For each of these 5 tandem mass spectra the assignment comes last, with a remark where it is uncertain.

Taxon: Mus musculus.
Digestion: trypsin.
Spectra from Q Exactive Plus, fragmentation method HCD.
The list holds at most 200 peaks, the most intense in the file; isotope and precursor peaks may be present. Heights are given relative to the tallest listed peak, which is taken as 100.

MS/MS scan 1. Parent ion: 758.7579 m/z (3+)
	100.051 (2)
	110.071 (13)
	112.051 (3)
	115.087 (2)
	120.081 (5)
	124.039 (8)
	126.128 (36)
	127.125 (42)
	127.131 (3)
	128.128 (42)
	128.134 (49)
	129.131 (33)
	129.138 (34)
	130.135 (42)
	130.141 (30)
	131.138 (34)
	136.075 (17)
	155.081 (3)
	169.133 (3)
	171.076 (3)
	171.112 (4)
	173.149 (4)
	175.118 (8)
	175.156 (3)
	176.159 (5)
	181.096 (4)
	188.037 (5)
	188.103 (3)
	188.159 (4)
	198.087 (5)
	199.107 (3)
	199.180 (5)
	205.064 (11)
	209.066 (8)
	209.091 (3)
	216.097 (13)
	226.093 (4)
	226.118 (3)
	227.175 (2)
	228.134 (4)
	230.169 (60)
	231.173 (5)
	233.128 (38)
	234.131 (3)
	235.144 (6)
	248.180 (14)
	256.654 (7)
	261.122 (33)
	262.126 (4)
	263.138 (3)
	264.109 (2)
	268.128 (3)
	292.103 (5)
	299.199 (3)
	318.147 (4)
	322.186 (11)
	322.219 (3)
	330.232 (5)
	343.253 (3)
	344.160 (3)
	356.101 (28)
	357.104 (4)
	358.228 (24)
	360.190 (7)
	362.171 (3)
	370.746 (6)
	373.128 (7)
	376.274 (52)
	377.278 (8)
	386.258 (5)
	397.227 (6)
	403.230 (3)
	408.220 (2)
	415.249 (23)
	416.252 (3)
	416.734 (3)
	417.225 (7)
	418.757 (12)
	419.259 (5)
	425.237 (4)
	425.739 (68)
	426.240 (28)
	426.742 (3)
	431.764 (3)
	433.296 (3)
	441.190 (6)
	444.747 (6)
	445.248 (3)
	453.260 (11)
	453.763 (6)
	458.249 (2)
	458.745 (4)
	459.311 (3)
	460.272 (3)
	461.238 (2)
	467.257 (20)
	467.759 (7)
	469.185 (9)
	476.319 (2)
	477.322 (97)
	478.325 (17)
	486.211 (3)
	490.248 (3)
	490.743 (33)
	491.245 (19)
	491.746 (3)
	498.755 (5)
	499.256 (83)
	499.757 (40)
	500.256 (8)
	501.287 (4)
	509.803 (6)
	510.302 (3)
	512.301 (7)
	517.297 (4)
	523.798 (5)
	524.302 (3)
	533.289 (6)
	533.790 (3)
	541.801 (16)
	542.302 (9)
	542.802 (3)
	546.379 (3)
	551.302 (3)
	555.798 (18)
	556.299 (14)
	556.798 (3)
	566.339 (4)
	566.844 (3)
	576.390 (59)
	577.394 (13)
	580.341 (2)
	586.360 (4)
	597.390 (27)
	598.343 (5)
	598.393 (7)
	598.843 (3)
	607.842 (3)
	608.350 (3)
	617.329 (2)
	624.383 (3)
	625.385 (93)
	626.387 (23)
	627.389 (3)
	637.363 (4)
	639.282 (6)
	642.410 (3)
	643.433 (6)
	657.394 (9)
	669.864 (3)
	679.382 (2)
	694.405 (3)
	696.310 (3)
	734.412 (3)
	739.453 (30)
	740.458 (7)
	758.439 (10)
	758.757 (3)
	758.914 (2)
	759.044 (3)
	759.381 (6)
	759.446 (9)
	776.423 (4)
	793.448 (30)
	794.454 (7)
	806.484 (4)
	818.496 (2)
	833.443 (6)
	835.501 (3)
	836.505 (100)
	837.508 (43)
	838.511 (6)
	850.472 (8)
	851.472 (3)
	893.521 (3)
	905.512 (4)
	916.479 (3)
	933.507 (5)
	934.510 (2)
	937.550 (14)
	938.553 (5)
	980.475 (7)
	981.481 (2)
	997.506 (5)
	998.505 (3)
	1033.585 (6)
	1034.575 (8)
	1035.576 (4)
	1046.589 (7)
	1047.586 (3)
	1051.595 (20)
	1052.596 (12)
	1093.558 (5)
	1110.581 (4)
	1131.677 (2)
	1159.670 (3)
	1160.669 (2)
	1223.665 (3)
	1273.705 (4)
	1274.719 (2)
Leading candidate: (+229.16)-QGSLH(+57.02)GMLINTPYVTK(+229.16)
Confidence in the match: 0.70
What each peak is:
  110.071 immonium H
  126.128 reporter
  127.125 reporter
  127.131 reporter
  128.128 reporter
  128.134 reporter
  129.131 reporter
  129.138 reporter
  130.135 reporter
  130.141 reporter
  131.138 reporter
  136.075 immonium Y
  171.112 internal-TP-CO
  181.096 internal-TP-H2O
  188.103 internal-NT-CO
  198.087 internal-NT-H2O
  199.107 internal-TP
  199.180 internal-LI-CO
  216.097 internal-NT
  227.175 internal-LI
  228.134 internal-IN
  230.169 intact tag
  231.173 intact tag+i
  233.128 internal-PY-CO
  234.131 internal-PY-CO+i
  235.144 internal-YV-CO
  261.122 internal-PY
  262.126 internal-PY+i
  263.138 internal-YV
  330.232 a1
  344.160 internal-TPY-H2O
  358.228 b1
  360.190 internal-PYV
  362.171 internal-TPY
  376.274 y1
  377.278 y1+i
  415.249 b2
  416.252 b2+i
  418.757 y5^2
  419.259 y5^2+i
  459.311 y2-H2O
  460.272 y6-H2O^2
  461.238 internal-TPYV
  477.322 y2
  478.325 y2+i
  490.248 b7-H2O^2
  490.743 b7-NH3^2
  491.245 b7-NH3^2+i
  491.746 b7-NH3^2+2i
  499.256 b7^2
  499.757 b7^2+i
  500.256 b7^2+2i
  517.297 y7-H2O^2
  555.798 b8^2
  556.299 b8^2+i
  556.798 b8^2+2i
  576.390 y3
  577.394 y3+i
  598.343 b4-NH3
  739.453 y4
  740.458 y4+i
  758.757 prec^3
  818.496 y5-H2O
  836.505 y5
  837.508 y5+i
  838.511 y5+2i
  937.550 y6
  938.553 y6+i
  980.475 b7-NH3
  981.481 b7-NH3+i
  997.506 b7
  998.505 b7+i
  1033.585 y7-H2O
  1034.575 y7-NH3
  1035.576 y7-NH3+i
  1051.595 y7
  1052.596 y7+i
  1093.558 b8-NH3
  1110.581 b8
  1223.665 b9

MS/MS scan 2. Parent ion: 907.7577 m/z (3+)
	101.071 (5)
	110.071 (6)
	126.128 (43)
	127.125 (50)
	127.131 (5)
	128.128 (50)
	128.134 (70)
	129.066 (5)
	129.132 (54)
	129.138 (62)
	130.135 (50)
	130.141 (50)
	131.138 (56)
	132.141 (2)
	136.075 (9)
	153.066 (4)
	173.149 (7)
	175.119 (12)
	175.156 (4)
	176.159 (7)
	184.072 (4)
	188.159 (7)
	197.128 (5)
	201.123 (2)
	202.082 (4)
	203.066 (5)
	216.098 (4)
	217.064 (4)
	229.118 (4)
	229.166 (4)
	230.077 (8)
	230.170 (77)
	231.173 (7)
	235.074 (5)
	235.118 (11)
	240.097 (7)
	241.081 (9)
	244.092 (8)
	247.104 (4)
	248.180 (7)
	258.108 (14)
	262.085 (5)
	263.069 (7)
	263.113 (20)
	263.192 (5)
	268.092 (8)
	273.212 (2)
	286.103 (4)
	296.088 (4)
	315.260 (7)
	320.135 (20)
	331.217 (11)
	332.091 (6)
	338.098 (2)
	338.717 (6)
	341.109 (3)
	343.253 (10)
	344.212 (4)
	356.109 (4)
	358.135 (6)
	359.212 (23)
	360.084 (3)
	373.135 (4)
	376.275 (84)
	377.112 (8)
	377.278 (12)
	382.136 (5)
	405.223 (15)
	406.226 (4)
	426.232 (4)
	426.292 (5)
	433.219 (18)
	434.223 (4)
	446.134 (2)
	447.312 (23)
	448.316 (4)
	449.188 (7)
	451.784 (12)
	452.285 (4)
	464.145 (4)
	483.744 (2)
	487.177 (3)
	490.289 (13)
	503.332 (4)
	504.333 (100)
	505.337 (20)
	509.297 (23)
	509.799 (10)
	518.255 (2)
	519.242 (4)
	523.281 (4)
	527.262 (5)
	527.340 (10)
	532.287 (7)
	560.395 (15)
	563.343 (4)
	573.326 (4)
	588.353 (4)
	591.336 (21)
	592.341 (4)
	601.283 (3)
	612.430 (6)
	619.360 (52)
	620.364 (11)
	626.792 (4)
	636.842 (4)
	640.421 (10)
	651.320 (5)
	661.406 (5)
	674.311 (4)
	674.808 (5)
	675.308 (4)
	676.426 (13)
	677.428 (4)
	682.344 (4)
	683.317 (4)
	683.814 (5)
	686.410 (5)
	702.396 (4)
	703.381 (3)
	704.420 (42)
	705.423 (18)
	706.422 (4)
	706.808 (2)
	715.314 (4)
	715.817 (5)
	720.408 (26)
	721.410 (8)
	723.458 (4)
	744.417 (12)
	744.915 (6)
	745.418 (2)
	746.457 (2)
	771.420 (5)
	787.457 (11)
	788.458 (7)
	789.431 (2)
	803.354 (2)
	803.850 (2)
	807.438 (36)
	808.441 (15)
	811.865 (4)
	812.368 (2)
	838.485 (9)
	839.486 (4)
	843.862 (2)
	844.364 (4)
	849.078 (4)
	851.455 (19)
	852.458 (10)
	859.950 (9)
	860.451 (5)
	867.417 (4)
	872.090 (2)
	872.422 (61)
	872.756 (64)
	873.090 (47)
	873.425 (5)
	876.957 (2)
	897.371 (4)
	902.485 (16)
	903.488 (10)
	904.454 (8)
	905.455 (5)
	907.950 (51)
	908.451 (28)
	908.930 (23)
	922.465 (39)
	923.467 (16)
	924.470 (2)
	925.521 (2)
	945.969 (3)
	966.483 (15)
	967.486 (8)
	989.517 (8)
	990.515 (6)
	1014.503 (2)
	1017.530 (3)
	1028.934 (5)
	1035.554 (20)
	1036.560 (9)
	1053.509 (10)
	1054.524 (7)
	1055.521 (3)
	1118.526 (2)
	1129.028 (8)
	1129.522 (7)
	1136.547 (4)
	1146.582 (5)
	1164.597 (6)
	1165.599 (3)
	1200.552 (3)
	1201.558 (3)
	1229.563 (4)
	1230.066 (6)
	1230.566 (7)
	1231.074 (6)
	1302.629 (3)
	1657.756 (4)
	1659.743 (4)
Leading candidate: (+229.16)-LM(+31.99)TIMDSM(+15.99)NDQELDSTDGAK(+229.16)
Confidence in the match: 0.45
Close rivals: (+229.16)-LMTIM(+31.99)DSM(+15.99)NDQELDSTDGAK(+229.16) (prob. 0.45)
Positional isomers that this scan does not fully resolve.
What each peak is, taking the likeliest candidate:
  101.071 immonium Q
  126.128 reporter
  127.125 reporter
  127.131 reporter
  128.128 reporter
  128.134 reporter
  129.132 reporter
  129.138 reporter
  130.135 reporter
  130.141 reporter
  131.138 reporter
  132.141 reporter+i
  230.170 intact tag
  231.173 intact tag+i
  244.092 internal-DGA
  315.260 a1
  343.253 b1
  358.135 internal-NDQ
  373.135 internal-DQE
  376.275 y1
  377.112 internal-M(+15.99)ND
  377.278 y1+i
  447.312 y2
  448.316 y2+i
  464.145 internal-DSM(+15.99)N
  487.177 internal-NDQE
  504.333 y3
  505.337 y3+i
  619.360 y4
  620.364 y4+i
  703.381 y5-NH3
  720.408 b4
  721.410 b4+i
  789.431 y6-H2O
  807.438 y6
  808.441 y6+i
  851.455 b5
  852.458 b5+i
  904.454 y7-H2O
  905.455 y7-H2O+i
  922.465 y7
  923.467 y7+i
  924.470 y7+2i
  966.483 b6
  967.486 b6+i
  1017.530 y8-H2O
  1035.554 y8
  1036.560 y8+i
  1053.509 b7
  1136.547 b8-CH4SO
  1146.582 y9-H2O
  1164.597 y9
  1165.599 y9+i
  1200.552 b8
  1201.558 b8+i

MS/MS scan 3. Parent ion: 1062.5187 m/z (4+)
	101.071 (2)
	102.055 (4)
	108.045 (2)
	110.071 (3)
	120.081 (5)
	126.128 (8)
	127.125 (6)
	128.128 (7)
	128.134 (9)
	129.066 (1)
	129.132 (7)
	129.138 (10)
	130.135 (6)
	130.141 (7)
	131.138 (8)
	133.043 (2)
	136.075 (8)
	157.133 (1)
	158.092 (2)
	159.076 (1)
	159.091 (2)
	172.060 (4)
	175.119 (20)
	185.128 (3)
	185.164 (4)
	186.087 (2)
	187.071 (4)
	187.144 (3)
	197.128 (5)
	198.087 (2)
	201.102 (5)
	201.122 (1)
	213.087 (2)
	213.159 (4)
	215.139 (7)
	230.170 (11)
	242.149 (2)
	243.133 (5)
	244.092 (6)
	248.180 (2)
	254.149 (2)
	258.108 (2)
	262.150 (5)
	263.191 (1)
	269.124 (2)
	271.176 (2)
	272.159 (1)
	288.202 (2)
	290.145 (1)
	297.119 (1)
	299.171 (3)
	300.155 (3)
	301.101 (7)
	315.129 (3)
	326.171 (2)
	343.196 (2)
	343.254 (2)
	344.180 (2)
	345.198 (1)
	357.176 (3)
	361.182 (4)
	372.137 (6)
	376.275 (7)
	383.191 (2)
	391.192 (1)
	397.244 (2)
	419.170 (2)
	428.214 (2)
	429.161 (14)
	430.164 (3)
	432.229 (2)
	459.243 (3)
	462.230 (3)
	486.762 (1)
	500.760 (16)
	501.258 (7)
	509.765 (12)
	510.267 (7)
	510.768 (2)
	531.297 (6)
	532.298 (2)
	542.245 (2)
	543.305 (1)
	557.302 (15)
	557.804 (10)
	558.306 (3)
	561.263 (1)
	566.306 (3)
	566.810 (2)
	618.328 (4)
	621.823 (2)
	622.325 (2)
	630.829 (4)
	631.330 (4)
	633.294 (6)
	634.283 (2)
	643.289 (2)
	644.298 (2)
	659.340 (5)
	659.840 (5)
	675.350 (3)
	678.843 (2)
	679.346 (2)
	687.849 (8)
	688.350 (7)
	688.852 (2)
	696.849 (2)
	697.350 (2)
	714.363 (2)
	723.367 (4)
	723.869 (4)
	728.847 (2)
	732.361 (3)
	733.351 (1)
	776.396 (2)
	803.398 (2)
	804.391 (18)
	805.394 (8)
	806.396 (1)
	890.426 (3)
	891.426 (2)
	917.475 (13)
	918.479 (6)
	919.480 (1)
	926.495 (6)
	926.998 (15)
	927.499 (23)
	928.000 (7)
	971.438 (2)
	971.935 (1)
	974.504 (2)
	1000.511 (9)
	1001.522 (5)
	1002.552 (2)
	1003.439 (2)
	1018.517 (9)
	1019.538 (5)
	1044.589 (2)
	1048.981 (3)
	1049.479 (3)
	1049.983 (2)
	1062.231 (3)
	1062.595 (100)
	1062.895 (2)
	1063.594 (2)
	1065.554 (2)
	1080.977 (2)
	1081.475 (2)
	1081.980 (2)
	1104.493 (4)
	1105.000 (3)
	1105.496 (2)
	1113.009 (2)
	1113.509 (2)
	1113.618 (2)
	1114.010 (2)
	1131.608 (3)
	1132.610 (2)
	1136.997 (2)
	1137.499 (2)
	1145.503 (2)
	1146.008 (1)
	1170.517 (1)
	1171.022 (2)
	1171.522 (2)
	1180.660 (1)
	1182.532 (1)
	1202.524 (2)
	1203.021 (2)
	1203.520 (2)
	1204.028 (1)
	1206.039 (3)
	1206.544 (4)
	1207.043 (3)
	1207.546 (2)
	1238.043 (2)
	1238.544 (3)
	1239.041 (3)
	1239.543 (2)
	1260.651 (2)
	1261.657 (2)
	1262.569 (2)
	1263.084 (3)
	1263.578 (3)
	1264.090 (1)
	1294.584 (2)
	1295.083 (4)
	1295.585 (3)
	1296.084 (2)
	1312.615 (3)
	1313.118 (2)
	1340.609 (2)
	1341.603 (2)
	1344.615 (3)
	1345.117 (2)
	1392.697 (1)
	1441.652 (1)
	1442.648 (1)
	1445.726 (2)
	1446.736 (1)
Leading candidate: (+229.16)-DSVSGELTLEGGALVLADQGVC(+57.02)C(+57.02)IDEFDK(+229.16)M(+15.99)AEADR picked at isotope +2
Confidence in the match: 0.80
Close rivals: (+229.16)-DSVSGELTLEGGALVLADQ(+0.98)GVC(+57.02)C(+57.02)IDEFDK(+229.16)M(+15.99)AEADR picked at isotope +1 (prob. 0.05)
A deamidated peptide is hard to tell from a heavier isotope of the unmodified one.
From protein: DNA replication licensing factor MCM7 (Mcm7, Q61881)
What each peak is, taking the likeliest candidate:
  101.071 immonium Q
  102.055 immonium E
  120.081 immonium F
  126.128 reporter
  127.125 reporter
  128.128 reporter
  128.134 reporter
  129.132 reporter
  129.138 reporter
  130.135 reporter
  130.141 reporter
  131.138 reporter
  133.043 immonium C(cam)
  158.092 y1-NH3
  175.119 y1
  186.087 internal-GGA
  230.170 intact tag
  242.149 internal-GAL
  244.092 internal-EGG
  290.145 y2
  299.171 internal-GGAL
  300.155 internal-GEL
  315.129 internal-ADQ
  326.171 internal-ELT-H2O
  344.180 internal-ELT
  345.198 b1
  357.176 internal-LEGG
  361.182 y3
  428.214 internal-LADQ
  432.229 b2
  531.297 b3
  532.298 b3+i
  561.263 y5
  618.328 b4
  644.298 y6-CH4SO
  675.350 b5
  696.849 y10-CH4SO^2
  697.350 y10-CH4SO^2+i
  728.847 y10^2
  776.396 a6
  804.391 b6
  805.394 b6+i
  806.396 b6+2i
  917.475 b7
  918.479 b7+i
  919.480 b7+2i
  1000.511 b8-H2O
  1001.522 b8-H2O+i
  1018.517 b8
  1048.981 y16-CH4SO^2
  1049.479 y16-CH4SO^2+i
  1049.983 y16-CH4SO^2+2i
  1065.554 y7
  1080.977 y16^2
  1081.475 y16^2+i
  1081.980 y16^2+2i
  1131.608 b9
  1132.610 b9+i
  1170.517 y18-CH4SO^2
  1171.022 y18-CH4SO^2+i
  1171.522 y18-CH4SO^2+2i
  1202.524 y18^2
  1203.021 y18^2+i
  1203.520 y18^2+2i
  1204.028 y18^2+3i
  1206.039 y19-CH4SO^2
  1206.544 y19-CH4SO^2+i
  1207.043 y19-CH4SO^2+2i
  1207.546 y19-CH4SO^2+3i
  1238.043 y19^2
  1238.544 y19^2+i
  1239.041 y19^2+2i
  1239.543 y19^2+3i
  1260.651 b10
  1261.657 b10+i
  1294.584 y20^2
  1295.083 y20^2+i
  1295.585 y20^2+2i
  1296.084 y20^2+3i
  1392.697 y10-CH4SO
  1445.726 b13
  1446.736 b13+i

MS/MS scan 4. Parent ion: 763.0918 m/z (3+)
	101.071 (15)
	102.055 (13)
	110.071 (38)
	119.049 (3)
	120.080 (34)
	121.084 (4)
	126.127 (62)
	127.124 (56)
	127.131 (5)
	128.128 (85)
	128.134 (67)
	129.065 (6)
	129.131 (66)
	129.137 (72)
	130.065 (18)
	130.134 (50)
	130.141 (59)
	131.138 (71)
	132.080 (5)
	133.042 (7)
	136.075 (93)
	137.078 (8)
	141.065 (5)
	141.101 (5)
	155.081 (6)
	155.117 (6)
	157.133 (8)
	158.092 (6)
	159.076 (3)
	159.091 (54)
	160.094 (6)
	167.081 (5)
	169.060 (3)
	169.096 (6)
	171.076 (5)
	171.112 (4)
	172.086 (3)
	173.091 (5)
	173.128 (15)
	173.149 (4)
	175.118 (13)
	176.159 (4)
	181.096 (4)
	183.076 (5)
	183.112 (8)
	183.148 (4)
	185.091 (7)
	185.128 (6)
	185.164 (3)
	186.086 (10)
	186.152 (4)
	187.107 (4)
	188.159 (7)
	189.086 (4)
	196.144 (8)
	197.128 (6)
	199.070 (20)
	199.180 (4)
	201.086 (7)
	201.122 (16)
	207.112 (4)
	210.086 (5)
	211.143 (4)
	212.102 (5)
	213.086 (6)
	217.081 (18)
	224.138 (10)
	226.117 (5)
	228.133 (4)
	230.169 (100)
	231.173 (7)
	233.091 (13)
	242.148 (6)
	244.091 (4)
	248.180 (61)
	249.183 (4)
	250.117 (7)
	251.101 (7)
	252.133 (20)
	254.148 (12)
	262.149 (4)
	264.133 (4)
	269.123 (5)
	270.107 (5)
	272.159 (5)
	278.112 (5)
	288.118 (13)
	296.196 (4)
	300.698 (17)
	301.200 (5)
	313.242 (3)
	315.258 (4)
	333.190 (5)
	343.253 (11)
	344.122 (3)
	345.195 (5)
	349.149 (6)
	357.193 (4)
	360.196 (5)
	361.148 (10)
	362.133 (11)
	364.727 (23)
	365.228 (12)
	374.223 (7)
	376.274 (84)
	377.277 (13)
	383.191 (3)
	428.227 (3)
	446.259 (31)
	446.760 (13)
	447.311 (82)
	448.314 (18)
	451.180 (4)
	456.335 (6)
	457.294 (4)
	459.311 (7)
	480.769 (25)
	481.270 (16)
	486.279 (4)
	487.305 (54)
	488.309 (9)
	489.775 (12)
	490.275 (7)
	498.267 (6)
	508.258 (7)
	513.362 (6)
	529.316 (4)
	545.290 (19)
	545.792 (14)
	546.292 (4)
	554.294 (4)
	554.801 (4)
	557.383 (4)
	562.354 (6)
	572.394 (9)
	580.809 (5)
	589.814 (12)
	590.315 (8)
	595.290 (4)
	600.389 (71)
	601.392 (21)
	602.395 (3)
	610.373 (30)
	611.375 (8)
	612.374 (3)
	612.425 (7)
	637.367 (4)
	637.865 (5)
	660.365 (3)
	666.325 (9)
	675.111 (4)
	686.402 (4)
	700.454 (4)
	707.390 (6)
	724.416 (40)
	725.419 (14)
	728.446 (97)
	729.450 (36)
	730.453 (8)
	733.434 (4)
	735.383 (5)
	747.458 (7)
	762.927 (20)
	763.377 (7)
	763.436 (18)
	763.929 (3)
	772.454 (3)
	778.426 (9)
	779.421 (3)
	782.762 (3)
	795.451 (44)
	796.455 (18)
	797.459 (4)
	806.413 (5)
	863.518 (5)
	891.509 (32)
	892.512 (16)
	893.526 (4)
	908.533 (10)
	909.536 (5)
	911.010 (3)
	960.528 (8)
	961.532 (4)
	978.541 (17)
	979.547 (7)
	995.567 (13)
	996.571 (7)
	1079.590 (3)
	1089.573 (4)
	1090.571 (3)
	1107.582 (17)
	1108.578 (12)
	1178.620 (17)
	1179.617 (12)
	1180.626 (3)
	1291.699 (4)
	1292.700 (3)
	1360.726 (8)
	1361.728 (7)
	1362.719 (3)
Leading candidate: (+229.16)-GSLIQYSEALSIANYAK(+229.16) picked at isotope +1
Confidence in the match: 0.99
Calculated mass: 2285.2673 Da | Bonds covered: 15 of 16 | From protein: C3H1-type domain-containing protein (Zc3h7a, Q3UBH9)
What each peak is:
  101.071 immonium Q
  102.055 immonium E
  126.127 reporter
  127.124 reporter
  127.131 reporter
  128.128 reporter
  128.134 reporter
  129.131 reporter
  129.137 reporter
  130.134 reporter
  130.141 reporter
  131.138 reporter
  136.075 immonium Y
  137.078 immonium Y+i
  157.133 internal-AL-CO
  158.092 internal-AN-CO
  173.091 internal-EA-CO
  173.128 internal-SL-CO
  183.076 internal-EA-H2O
  183.112 internal-SL-H2O
  185.128 internal-AL
  186.086 internal-AN
  189.086 internal-SE-CO
  199.070 internal-SE-H2O
  201.086 internal-EA
  201.122 internal-SL
  217.081 internal-SE
  230.169 intact tag
  231.173 intact tag+i
  233.091 internal-YS-H2O
  242.148 internal-IQ
  250.117 internal-NY-CO
  251.101 internal-YS
  254.148 internal-ALS-H2O
  270.107 internal-SEA-H2O
  272.159 internal-ALS
  278.112 internal-NY
  288.118 internal-SEA
  349.149 internal-ANY
  374.223 b2
  376.274 y1
  377.277 y1+i
  446.259 y6-NH3^2
  446.760 y6-NH3^2+i
  447.311 y2
  448.314 y2+i
  451.180 internal-YSEA
  459.311 a3
  487.305 b3
  488.309 b3+i
  489.775 y7-NH3^2
  490.275 y7-NH3^2+i
  572.394 a4
  600.389 b4
  601.392 b4+i
  602.395 b4+2i
  610.373 y3
  611.375 y3+i
  612.374 y3+2i
  700.454 a5
  707.390 y4-NH3
  724.416 y4
  725.419 y4+i
  728.446 b5
  729.450 b5+i
  730.453 b5+2i
  778.426 y5-NH3
  795.451 y5
  796.455 y5+i
  797.459 y5+2i
  863.518 a6
  891.509 b6
  892.512 b6+i
  908.533 y6
  909.536 y6+i
  960.528 b7-H2O
  961.532 b7-H2O+i
  978.541 b7
  979.547 b7+i
  995.567 y7
  996.571 y7+i
  1079.590 a8
  1089.573 b8-H2O
  1090.571 b8-H2O+i
  1107.582 b8
  1108.578 b8+i
  1178.620 b9
  1179.617 b9+i
  1180.626 b9+2i
  1291.699 b10
  1292.700 b10+i
  1360.726 b11-H2O
  1361.728 b11-H2O+i

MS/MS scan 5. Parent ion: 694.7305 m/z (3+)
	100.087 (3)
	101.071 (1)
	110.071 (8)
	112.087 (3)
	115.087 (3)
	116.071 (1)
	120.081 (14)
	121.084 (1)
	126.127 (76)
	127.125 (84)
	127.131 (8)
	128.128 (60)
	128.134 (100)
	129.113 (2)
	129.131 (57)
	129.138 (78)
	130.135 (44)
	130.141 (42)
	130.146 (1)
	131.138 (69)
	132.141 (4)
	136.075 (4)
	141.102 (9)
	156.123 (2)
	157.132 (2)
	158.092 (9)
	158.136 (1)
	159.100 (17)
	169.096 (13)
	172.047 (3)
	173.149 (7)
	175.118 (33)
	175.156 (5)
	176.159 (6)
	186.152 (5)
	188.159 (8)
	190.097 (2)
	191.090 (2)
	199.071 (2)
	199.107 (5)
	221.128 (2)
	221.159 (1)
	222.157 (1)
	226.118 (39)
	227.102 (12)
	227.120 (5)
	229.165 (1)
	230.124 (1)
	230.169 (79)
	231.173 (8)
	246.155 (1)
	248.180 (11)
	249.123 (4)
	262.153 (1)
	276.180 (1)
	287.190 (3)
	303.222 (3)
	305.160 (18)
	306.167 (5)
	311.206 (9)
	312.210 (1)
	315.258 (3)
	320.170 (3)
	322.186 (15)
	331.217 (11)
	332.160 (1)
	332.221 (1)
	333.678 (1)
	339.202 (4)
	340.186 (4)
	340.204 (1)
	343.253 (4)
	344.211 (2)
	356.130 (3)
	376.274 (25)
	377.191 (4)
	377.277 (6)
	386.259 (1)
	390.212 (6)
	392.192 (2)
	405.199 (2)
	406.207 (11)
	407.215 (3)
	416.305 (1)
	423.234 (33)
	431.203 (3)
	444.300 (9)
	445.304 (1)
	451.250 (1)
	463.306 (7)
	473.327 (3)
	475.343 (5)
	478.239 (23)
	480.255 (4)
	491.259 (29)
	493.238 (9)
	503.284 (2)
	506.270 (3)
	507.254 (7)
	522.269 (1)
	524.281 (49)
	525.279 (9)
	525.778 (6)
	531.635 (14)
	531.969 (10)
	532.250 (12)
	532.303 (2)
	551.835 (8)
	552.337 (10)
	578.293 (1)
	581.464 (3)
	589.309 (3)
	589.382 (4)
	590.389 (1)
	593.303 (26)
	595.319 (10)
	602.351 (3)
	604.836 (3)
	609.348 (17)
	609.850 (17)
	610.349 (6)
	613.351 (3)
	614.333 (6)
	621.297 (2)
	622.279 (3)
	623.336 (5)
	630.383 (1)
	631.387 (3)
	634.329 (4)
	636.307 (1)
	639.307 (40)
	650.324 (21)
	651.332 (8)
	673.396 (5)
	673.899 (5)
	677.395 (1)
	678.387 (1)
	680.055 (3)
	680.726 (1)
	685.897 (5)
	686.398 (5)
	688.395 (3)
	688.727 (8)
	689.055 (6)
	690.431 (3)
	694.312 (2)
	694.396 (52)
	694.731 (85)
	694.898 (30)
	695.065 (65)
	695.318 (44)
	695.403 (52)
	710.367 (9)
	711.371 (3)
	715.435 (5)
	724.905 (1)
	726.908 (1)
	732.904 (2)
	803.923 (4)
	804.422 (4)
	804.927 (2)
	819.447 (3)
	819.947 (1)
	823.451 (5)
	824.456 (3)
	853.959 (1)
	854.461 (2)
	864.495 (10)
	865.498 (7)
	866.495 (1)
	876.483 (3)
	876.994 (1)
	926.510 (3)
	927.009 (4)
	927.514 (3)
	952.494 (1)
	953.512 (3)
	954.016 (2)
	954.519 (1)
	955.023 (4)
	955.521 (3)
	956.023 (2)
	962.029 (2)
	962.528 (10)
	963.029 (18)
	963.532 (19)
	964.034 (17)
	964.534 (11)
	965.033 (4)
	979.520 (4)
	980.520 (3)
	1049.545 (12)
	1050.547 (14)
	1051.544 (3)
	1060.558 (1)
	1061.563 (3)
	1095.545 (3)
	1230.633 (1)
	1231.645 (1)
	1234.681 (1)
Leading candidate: (+229.16)-TLWK(+229.16)DDSSTNVK(+229.16) picked at isotope +1
Confidence in the match: 0.90
Calculated mass: 2080.1773 Da | Bonds covered: 9 of 11
What each peak is:
  126.127 reporter
  127.125 reporter
  127.131 reporter
  128.128 reporter
  128.134 reporter
  129.131 reporter
  129.138 reporter
  130.135 reporter
  130.141 reporter
  130.146 reporter
  131.138 reporter
  132.141 reporter+i
  230.169 intact tag
  231.173 intact tag+i
  303.222 a1
  331.217 b1
  332.221 b1+i
  376.274 y1
  377.277 y1+i
  416.305 a2
  444.300 b2
  445.304 b2+i
  475.343 y2
  551.835 b5^2
  552.337 b5^2+i
  589.382 y3
  590.389 y3+i
  609.348 b6^2
  609.850 b6^2+i
  610.349 b6^2+2i
  630.383 b3
  631.387 b3+i
  688.395 prec-H2O^3
  688.727 prec-NH3^3
  690.431 y4
  694.396 prec^3
  694.731 prec^3+i
  695.065 prec^3+2i
  695.403 prec^3+3i
  803.923 b10^2
  804.422 b10^2+i
  804.927 b10^2+2i
  819.447 y10^2
  819.947 y10^2+i
  864.495 y6
  865.498 y6+i
  866.495 y6+2i
  979.520 y7
  980.520 y7+i